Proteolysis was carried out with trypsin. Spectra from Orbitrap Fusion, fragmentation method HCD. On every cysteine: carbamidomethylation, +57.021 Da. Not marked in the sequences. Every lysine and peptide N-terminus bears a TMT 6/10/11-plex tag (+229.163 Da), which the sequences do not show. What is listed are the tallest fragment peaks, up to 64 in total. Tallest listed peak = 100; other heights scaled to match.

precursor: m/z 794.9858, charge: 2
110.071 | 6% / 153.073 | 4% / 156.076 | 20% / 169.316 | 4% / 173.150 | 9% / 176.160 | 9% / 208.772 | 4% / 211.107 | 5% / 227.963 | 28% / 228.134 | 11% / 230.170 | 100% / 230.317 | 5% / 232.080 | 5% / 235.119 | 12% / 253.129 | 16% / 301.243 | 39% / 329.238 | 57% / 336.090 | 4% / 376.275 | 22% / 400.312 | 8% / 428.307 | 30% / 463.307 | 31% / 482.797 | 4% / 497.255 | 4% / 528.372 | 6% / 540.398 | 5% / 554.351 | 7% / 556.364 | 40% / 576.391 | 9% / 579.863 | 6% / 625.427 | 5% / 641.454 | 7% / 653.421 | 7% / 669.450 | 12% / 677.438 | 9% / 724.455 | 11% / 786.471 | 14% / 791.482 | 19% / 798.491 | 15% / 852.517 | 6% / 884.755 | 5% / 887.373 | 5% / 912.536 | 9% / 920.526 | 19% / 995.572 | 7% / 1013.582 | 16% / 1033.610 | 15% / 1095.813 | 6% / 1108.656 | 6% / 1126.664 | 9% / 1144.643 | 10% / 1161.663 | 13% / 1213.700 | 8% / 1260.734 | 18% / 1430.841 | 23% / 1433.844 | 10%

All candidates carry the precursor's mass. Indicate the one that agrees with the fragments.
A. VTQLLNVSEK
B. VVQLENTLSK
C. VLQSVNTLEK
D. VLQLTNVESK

Choice B, VVQLENTLSK.

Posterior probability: 0.99
Peaks accounted for: 228.134: internal-VQ; 230.170: whole tag; 301.243: a1; 329.238: b1; 376.275: y1; 400.312: a2; 428.307: b2; 463.307: y2; 528.372: a3; 556.364: b3; 576.391: y3; 641.454: a4; 669.450: b4; 677.438: y4; 786.471: precursor-NH3++; 791.482: y5; 798.491: b5; 912.536: b6; 920.526: y6; 995.572: b7-H2O; 1013.582: b7; 1033.610: y7; 1108.656: b8-H2O; 1126.664: b8; 1144.643: y8-NH3; 1161.663: y8; 1213.700: b9; 1260.734: y9